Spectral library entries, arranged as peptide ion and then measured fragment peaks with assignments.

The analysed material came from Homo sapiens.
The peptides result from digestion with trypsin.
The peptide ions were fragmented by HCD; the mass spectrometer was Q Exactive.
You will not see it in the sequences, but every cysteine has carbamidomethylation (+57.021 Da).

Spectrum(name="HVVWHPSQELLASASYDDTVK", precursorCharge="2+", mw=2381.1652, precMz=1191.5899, MZ=[110.071, 129.102, 132.396, 132.451, 147.112, 209.139, 235.119, 237.134, 246.181, 318.192, 324.145, 336.202, 347.229, 423.213, 462.255, 478.292, 494.286, 522.281, 550.276, 560.272, 577.282, 607.306, 631.345, 659.339, 663.848, 699.365, 740.344, 812.913, 827.375, 866.463, 866.968, 898.413, 921.946, 930.951, 985.444, 1018.479, 1023.985, 1056.481, 1059.994, 1060.497, 1069.000, 1073.523, 1100.524, 1110.033, 1118.534, 1123.060, 1169.566, 1182.587, 1213.607, 1282.653, 1301.689, 1326.691, 1397.731, 1411.688, 1484.765, 1555.797, 1626.786, 1705.824, 1723.835, 1842.897, 1860.896, 1920.933, 2046.983, 2047.981], rel=[281, 55, 57, 77, 96, 219, 51, 391, 60, 318, 93, 420, 159, 180, 189, 74, 137, 331, 195, 49, 125, 50, 425, 804, 58, 50, 92, 55, 192, 52, 78, 110, 77, 77, 243, 53, 62, 215, 99, 151, 82, 211, 85, 96, 64, 68, 152, 125, 130, 91, 64, 191, 170, 63, 55, 55, 123, 88, 999, 54, 184, 52, 70, 95], ann=["imm. H", "y1-H2O", "", "", "y1", "a2", "HP internal", "b2", "y2", "b3-H2O", "WH internal", "b3", "y3", "VWH internal", "y4", "", "a4", "b4", "", "", "y5", "b10++", "a5", "b5", "b11++", "b12++", "y6", "b15-H2O++", "y7", "", "", "y8", "y17-H2O++", "y17++", "y9", "b18++", "y18++", "y10", "b19-H2O++", "b19-NH3++", "b19++", "y19++", "b9", "", "b20++", "y20++", "y11", "p-H2O++", "b10", "y12", "", "b11", "b12", "y13", "b13", "b14", "y15", "y16-H2O", "y16", "y17-H2O", "y17", "b17", "y18", "y18 M+1"])
Reliability: 0.99